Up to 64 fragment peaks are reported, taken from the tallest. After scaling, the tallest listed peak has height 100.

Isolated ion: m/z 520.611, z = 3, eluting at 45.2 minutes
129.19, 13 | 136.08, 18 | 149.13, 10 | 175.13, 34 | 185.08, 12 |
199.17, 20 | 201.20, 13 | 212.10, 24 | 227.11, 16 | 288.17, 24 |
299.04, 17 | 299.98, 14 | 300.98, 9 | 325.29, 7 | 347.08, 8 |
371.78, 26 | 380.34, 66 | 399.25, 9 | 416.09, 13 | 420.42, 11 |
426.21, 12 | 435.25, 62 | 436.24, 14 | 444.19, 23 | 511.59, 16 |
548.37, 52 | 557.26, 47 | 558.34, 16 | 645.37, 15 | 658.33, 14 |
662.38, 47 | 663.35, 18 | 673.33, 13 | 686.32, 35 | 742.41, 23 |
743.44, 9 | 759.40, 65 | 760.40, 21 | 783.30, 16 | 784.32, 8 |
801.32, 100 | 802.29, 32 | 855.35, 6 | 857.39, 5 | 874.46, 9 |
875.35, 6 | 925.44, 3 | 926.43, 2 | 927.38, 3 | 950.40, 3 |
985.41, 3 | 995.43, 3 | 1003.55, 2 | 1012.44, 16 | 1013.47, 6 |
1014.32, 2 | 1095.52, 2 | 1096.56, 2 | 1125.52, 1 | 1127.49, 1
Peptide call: ERGTLEDPNLFIR
Posterior probability: 99%
Modifications: none | Elemental formula: C68H110N20O22 | Calculated mass: 1558.8104 Da | Matched intensity: 72% | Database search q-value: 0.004 | Measured neutral mass: 1558.811 Da | Peptide ends: one end was not made by the enzyme
Fragment annotation: 175.13 is y(1); 288.17 is y(2); 435.25 is y(3); 548.37 is y(4); 662.38 is y(5); 759.40 is y(6); 380.34 is y(6) 2+; 874.46 is y(7); 1003.55 is y(8); 444.19 is b(4); 557.26 is b(5); 686.32 is b(6); 801.32 is b(7); 1012.44 is b(9); 1125.52 is b(10); 645.37 is y(5)-NH3; 742.41 is y(6)-NH3; 857.39 is y(7)-NH3; 985.41 is y(8)-H2O; 426.21 is b(4)-H2O; 783.30 is b(7)-H2O; 995.43 is b(9)-NH3; 436.24 is y(3) 13C; 558.34 is b(5) 13C; 663.35 is y(5) 13C; 743.44 is y(6)-NH3 13C; 760.40 is y(6) 13C; 784.32 is b(7)-H2O 13C; 802.29 is b(7) 13C; 875.35 is y(7) 13C; 1013.47 is b(9) 13C

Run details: The digest was prepared with trypsin. Note that the data were acquired on Orbitrap Fusion with HCD fragmentation. Fragment tolerance: 0.5 m/z.